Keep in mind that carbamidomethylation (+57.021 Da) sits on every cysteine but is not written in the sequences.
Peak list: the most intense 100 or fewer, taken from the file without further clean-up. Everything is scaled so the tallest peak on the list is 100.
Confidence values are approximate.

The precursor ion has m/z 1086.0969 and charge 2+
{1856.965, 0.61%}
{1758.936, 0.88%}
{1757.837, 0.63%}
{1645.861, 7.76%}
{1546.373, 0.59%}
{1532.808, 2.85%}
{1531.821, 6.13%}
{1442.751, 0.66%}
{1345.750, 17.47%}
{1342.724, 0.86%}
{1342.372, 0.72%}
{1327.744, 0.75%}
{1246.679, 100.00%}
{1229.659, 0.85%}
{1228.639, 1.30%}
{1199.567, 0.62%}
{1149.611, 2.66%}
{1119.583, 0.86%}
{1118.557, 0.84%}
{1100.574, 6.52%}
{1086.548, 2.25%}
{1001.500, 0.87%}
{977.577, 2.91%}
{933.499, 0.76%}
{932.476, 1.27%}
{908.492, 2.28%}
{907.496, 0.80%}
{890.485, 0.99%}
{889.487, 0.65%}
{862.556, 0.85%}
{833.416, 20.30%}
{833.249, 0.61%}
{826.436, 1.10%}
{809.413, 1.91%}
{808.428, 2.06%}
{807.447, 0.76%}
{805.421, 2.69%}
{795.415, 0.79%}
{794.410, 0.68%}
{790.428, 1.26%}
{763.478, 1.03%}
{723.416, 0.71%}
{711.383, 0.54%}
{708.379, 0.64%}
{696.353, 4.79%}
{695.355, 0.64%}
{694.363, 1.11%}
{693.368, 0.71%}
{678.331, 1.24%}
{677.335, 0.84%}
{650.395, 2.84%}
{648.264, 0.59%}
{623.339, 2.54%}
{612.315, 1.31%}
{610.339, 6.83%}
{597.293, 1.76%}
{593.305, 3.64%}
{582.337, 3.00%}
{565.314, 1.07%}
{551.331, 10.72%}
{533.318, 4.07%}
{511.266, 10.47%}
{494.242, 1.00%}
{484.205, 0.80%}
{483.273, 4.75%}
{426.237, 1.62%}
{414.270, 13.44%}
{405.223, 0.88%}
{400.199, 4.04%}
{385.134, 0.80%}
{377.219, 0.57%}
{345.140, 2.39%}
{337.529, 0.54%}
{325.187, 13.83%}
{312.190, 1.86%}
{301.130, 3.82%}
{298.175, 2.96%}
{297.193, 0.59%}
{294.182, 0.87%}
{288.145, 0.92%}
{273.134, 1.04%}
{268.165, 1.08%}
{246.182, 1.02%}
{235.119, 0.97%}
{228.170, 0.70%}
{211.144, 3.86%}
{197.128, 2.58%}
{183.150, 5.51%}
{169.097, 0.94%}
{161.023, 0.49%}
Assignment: ITTPINWVPGDDVIVHPAVK
Conf.: firm, 99%
Mods: none
Monoisotopic mass: 2170.1786 Da
Mass error: +0.3 ppm
Bond coverage: 13 of 19
Protein: Thioredoxin domain-containing protein (BJF96_g930, A0A2J8EDF3)
Residues: 178-197
Organism: Verticillium dahliae
Precursor neutral mass: 2170.179 Da
Stretches of unproven order: I1-P4, G10-D11, P17-A18, V19-K20
Matched peaks:
246.182	y2
414.270	y4
551.331	y5
650.395	y6
763.478	y7
862.556	y8
977.577	y9
1149.611	y11
1246.679	y12
1345.750	y13
1531.821	y14
1645.861	y15
1758.936	y16
826.436	b7
228.170	y2-H2O
1229.659	y12-NH3
1327.744	y13-H2O
197.128	b2-H2O
298.175	b3-H2O
623.339	b6-NH3
808.428	b7-H2O
809.413	b7-NH3
907.496	b8-H2O
908.492	b8-NH3
169.097	int(PA)
183.150	int(PI-CO)
211.144	int(PI)
235.119	int(HP)
268.165	int(PAV)
273.134	int(NW-CO)
294.182	int(TPI-H2O)
301.130	int(NW)
312.190	int(TPI)
325.187	int(PIN)
385.134	int(PGDD)
400.199	int(NWV)
405.223	int(VHPA)
484.205	int(PGDDV)
511.266	int(PINW)

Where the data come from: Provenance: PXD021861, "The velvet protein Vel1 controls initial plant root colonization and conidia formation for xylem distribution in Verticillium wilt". Origin (species): Verticillium dahliae JR2. Experimental condition: strain: JR2; material: mycelium; medium: potato dextrose medium; time: 72 h growth; extract: GFP-Trap affinity pull-down. The digesting enzyme was trypsin. Instrument | Q Exactive HF. Note that fragments of known charge are reported as if singly charged.